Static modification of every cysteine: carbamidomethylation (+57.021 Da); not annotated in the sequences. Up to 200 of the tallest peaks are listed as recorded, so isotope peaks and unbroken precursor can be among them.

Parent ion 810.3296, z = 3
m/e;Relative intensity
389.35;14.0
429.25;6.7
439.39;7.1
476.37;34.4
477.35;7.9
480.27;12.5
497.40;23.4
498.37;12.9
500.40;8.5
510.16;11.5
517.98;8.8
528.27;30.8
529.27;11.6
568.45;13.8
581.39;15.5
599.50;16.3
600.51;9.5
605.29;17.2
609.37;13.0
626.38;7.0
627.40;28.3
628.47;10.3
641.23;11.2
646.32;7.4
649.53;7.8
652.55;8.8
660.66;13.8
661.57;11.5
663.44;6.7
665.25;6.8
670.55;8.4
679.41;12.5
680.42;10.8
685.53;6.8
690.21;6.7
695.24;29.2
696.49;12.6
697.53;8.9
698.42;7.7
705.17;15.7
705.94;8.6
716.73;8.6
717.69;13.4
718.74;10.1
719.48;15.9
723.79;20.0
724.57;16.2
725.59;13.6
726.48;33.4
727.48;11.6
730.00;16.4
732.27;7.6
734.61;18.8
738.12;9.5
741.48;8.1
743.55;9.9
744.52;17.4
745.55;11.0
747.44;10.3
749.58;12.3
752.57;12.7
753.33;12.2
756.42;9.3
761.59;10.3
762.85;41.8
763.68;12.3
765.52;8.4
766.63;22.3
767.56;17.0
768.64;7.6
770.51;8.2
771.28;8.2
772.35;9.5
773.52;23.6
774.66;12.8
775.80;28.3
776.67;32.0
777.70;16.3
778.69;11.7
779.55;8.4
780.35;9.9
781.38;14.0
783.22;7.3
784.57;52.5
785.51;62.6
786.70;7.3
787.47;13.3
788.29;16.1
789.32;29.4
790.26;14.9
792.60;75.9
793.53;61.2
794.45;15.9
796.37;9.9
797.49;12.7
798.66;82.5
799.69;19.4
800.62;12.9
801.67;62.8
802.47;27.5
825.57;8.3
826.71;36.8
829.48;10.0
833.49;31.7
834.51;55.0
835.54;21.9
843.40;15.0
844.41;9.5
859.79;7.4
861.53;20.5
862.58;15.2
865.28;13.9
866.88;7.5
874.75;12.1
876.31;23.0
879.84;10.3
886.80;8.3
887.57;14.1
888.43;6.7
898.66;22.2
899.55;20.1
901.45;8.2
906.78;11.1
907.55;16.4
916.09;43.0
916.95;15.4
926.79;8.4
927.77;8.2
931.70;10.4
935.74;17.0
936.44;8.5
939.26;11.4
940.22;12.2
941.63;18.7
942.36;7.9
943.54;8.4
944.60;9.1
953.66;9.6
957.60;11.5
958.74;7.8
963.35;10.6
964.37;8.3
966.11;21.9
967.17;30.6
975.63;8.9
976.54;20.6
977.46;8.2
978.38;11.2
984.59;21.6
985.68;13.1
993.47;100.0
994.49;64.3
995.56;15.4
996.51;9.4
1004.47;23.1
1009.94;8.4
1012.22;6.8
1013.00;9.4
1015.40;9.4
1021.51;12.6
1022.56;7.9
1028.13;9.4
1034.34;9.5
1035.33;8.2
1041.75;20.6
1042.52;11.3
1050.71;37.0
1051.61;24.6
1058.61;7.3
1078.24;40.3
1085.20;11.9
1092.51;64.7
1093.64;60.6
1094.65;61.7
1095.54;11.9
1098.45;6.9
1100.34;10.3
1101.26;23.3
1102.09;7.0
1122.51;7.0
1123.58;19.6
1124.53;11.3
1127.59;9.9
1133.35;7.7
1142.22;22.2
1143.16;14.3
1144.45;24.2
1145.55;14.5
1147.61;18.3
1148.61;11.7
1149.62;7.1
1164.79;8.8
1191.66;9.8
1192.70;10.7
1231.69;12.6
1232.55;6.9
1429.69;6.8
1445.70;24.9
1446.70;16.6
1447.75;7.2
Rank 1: EISPATYVCSGETM[Oxidation]DGEM[Oxidation]YEK
Certainty: fairly confident, 90%
PTMs: oxidation on M14 and oxidation on M18; Elemental formula: C100H153N23O41S3; Mass error: -3.6 ppm; Stretches of unproven order: E1-S3, P4-T6, S10-T13, M14-D15, G16-M18, Y19-K21
Ion assignments: 439.39 is y3, 772.35 is y6, 1034.34 is y8, 784.57 is y13^2, 834.51 is y14^2, 916.09 is y15^2, 1050.71 is y18^2, 861.53 is b8, 1021.51 is b9, 829.48 is b15^2, 762.85 is b14-18^2, 1022.56 is b9+i

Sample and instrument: Sample origin: Magallana gigas. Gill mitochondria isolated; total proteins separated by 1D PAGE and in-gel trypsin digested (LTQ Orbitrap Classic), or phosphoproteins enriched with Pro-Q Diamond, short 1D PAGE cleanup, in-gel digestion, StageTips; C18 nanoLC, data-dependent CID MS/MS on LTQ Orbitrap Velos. Experimental condition: material: gill mitochondria; extract: phosphoprotein-enriched mitochondrial proteins. Proteolysis was carried out with trypsin. Fragment masses are of low resolution, good to about 0.5 m/z.